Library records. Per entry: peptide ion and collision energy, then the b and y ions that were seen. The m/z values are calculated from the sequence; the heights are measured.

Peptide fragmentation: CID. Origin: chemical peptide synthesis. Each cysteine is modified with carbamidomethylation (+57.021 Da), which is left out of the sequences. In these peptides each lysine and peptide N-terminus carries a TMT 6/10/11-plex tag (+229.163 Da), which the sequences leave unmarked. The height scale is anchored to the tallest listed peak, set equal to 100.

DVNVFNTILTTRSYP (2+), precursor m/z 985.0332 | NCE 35
peak 345.197 19 = b1
peak 444.266 10 = b2
peak 522.267 4 = y4
peak 558.308 41 = b3
peak 623.315 7 = y5
peak 656.848 3 = y11++
peak 657.377 29 = b4
peak 706.383 2 = y12++
peak 724.362 18 = y6
peak 802.454 33 = b12++
peak 804.445 17 = b5
peak 837.446 37 = y7
peak 845.970 31 = b13++
peak 918.488 43 = b6
peak 927.502 100 = b14++
peak 950.531 13 = y8
peak 1019.536 15 = b7
peak 1051.578 15 = y9
peak 1132.620 25 = b8
peak 1165.621 24 = y10
peak 1245.704 27 = b9
peak 1312.690 56 = y11
peak 1346.752 6 = b10
peak 1411.758 15 = y12
peak 1447.799 2 = b11
peak 1525.801 25 = y13
peak 1624.869 23 = y14

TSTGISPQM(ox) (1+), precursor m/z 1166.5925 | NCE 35
peak 391.165 4 = y3
peak 418.250 3 = b2
peak 478.197 3 = y4
peak 519.298 7 = b3
peak 576.319 18 = b4
peak 648.302 1 = y6
peak 689.403 51 = b5
peak 749.350 2 = y7
peak 776.435 100 = b6
peak 836.382 3 = y8
peak 873.488 3 = b7
peak 1001.547 55 = b8

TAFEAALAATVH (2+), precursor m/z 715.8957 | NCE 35
peak 255.145 11 = y2
peak 331.218 3 = b1
peak 356.193 10 = y3
peak 402.255 5 = b2
peak 427.230 8 = y4
peak 498.267 9 = y5
peak 549.323 6 = b3
peak 550.790 2 = y11++
peak 611.351 5 = y6
peak 678.366 19 = b4
peak 682.388 3 = y7
peak 749.403 25 = b5
peak 753.425 5 = y8
peak 820.440 100 = b6
peak 882.468 2 = y9
peak 933.524 59 = b7
peak 1004.561 45 = b8
peak 1029.536 3 = y10
peak 1075.599 49 = b9
peak 1100.573 3 = y11
peak 1176.646 30 = b10
peak 1275.715 7 = b11

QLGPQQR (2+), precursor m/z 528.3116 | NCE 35
peak 175.119 28 = y1
peak 264.648 4 = y4++
peak 293.159 1 = y5++
peak 303.178 9 = y2
peak 349.701 1 = y6++
peak 358.229 97 = b1
peak 431.236 4 = y3
peak 471.313 100 = b2
peak 585.310 63 = y5
peak 625.387 9 = b4
peak 698.394 85 = y6
peak 753.446 58 = b5
peak 881.504 40 = b6

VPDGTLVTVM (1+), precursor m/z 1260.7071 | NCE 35
peak 541.318 59 = b3
peak 598.340 3 = b4
peak 699.387 15 = b5
peak 812.472 43 = b6
peak 835.423 1 = y8
peak 911.540 100 = b7
peak 932.476 52 = y9
peak 1012.588 62 = b8
peak 1111.656 85 = b9

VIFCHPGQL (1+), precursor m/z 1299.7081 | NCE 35
peak 414.235 3 = y4
peak 442.323 8 = b2
peak 551.294 2 = y5
peak 589.391 13 = b3
peak 711.324 3 = y6
peak 749.422 34 = b4
peak 858.393 45 = y7
peak 886.481 100 = b5
peak 971.477 13 = y8
peak 983.533 3 = b6
peak 1040.555 7 = b7
peak 1168.614 43 = b8

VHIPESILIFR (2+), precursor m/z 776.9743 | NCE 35
peak 322.187 1 = y2
peak 329.239 18 = b1
peak 403.242 2 = b5++
peak 439.261 1 = y7++
peak 446.758 2 = b6++
peak 466.298 40 = b2
peak 503.300 4 = b7++
peak 548.355 2 = y4
peak 559.842 6 = b8++
peak 579.382 37 = b3
peak 612.859 6 = y10++
peak 616.384 2 = b9++
peak 661.440 1 = y5
peak 676.434 1 = b4
peak 748.472 16 = y6
peak 805.477 4 = b5
peak 877.514 1 = y7
peak 892.509 1 = b6
peak 974.567 100 = y8
peak 1005.593 2 = b7
peak 1087.651 17 = y9
peak 1118.677 3 = b8
peak 1224.710 39 = y10
peak 1231.761 3 = b9
peak 1378.830 4 = b10

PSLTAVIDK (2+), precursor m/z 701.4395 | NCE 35
peak 327.223 1 = b1
peak 376.276 100 = y1
peak 414.255 15 = b2
peak 491.303 21 = y2
peak 527.339 20 = b3
peak 604.387 33 = y3
peak 628.387 56 = b4
peak 774.492 24 = y5
peak 798.492 37 = b6
peak 875.540 35 = y6
peak 911.576 20 = b7
peak 988.624 10 = y7
peak 1026.603 85 = b8
peak 1075.656 5 = y8

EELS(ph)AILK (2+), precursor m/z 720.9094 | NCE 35
peak 359.213 9 = b1
peak 376.276 100 = y1
peak 477.285 4 = y6++
peak 488.255 25 = b2
peak 489.360 38 = y2
peak 541.807 5 = y7++
peak 601.339 24 = b3
peak 602.444 29 = y3
peak 673.481 95 = y4
peak 768.338 4 = b4
peak 839.375 10 = b5
peak 840.479 13 = y5
peak 952.459 23 = b6
peak 953.563 15 = y6
peak 1065.543 22 = b7
peak 1082.606 3 = y7

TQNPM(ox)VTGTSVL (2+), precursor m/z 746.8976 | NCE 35
peak 459.276 12 = b2
peak 476.271 12 = y5
peak 573.319 38 = b3
peak 577.319 75 = y6
peak 916.476 100 = b6
peak 920.476 25 = y9
peak 1017.524 50 = b7
peak 1175.593 25 = b9

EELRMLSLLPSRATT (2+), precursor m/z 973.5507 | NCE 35
peak 359.213 9 = b1
peak 448.251 3 = y4
peak 488.255 22 = b2
peak 529.814 3 = y10++
peak 535.283 3 = y5
peak 544.802 6 = b7++
peak 601.339 19 = b3
peak 632.336 22 = y6
peak 657.886 25 = b9++
peak 673.385 6 = y12++
peak 706.413 9 = b10++
peak 729.927 59 = y13++
peak 745.420 16 = y7
peak 749.929 6 = b11++
peak 757.441 28 = b4
peak 794.448 72 = y14++
peak 827.979 44 = b12++
peak 858.504 28 = y8
peak 863.498 41 = b13++
peak 888.481 16 = b5
peak 914.022 100 = b14++
peak 945.536 34 = y9
peak 1001.565 6 = b6
peak 1058.620 16 = y10
peak 1088.597 9 = b7
peak 1189.661 31 = y11
peak 1201.681 19 = b8
peak 1314.765 59 = b9
peak 1458.846 6 = y13
peak 1498.850 3 = b11

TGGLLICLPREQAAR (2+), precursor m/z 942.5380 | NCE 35
peak 331.218 10 = b1
peak 388.239 10 = b2
peak 445.261 60 = b3
peak 558.345 50 = b4
peak 574.294 20 = y5
peak 655.894 5 = b10++
peak 663.869 5 = y11++
peak 671.429 95 = b5
peak 720.411 15 = y12++
peak 748.922 10 = y13++
peak 777.433 25 = y14++
peak 784.513 100 = b6
peak 819.964 25 = b13++
peak 827.448 35 = y7
peak 855.482 65 = b14++
peak 944.544 25 = b7
peak 1057.628 70 = b8
peak 1100.563 15 = y9
peak 1154.681 5 = b9
peak 1213.647 15 = y10
peak 1310.782 20 = b10
peak 1326.731 10 = y11
peak 1439.824 50 = b11
peak 1553.858 5 = y14
peak 1567.883 5 = b12
peak 1638.920 5 = b13
peak 1709.957 55 = b14